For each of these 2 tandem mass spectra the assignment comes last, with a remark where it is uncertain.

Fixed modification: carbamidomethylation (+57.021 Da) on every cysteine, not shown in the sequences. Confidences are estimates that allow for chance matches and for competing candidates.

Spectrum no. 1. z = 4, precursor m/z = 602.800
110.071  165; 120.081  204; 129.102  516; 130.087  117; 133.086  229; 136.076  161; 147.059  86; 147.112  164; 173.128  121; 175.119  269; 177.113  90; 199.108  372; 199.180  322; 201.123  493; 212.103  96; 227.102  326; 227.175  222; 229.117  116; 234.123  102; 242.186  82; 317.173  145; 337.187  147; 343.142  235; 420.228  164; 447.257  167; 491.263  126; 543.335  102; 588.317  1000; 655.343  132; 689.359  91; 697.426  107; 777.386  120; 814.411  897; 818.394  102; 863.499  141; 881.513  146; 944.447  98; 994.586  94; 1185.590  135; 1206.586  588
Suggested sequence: DLGAVAQVHAEN[Deamidated]GDIVEEEQKR
Confidence in the match: 0.55
Labelled peaks: 175.12 y1 +R, 689.36 y5, 818.39 y6 +E, 229.12 b2 +DL, 655.34 b7, 1206.59 b12, 1185.59 y10-NH3, 201.12 a2, 110.07 immonium H

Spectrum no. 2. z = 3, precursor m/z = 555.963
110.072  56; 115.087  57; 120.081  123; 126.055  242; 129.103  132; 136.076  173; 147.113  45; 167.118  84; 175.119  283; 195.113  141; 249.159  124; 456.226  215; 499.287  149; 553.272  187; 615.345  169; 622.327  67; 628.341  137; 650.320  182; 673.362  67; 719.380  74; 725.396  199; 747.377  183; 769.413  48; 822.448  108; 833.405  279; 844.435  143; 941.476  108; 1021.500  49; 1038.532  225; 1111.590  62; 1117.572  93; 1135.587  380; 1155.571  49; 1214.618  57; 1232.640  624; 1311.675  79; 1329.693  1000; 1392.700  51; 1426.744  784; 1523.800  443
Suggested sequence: AAPPPPPPPPPPLGADR plus a sodium ion in place of a proton (+21.982 Da), site not determined
Confidence in the match: 0.90
Taxon: Mus musculus
Labelled peaks: 175.12 y1 +R, 553.27 y5, 650.32 y6 +P, 747.38 y7 +P, 844.44 y8 +P, 941.48 y9 +P, 1038.53 y10 +P, 1135.59 y11 +P, 1232.64 y12 +P, 1329.69 y13 +P, 1426.74 y14 +P, 1523.80 y15 +P, 628.34 b7, 725.40 b8 +P, 822.45 b9 +P, 1021.50 y10-NH3, 1117.57 y11-H2O, 1214.62 y12-H2O, 1311.68 y13-H2O, 115.09 a2, 167.12 internal-PP-CO, 195.11 internal-PP

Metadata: The specimen is from Mus musculus. The protease here was trypsin. The mass spectrometer used for acquisition was Q Exactive HF.